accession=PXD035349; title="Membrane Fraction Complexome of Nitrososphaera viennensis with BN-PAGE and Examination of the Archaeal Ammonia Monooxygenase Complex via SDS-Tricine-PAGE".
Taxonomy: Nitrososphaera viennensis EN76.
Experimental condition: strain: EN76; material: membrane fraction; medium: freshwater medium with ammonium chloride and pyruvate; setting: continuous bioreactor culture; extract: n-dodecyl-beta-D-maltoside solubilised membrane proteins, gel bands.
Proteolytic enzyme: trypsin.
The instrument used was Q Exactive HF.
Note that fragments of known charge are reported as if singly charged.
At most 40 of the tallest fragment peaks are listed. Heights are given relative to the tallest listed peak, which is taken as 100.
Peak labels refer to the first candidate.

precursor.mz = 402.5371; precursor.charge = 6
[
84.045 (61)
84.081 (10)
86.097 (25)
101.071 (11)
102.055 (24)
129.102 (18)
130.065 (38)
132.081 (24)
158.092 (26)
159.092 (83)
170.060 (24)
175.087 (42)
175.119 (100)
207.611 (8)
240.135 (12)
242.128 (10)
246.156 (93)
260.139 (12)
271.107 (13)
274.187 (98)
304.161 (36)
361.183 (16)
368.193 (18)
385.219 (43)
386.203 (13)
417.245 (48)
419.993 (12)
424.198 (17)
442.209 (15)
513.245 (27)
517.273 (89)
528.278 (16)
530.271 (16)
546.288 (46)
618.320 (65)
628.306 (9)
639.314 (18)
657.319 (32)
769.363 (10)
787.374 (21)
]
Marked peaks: none
Top hit: unknown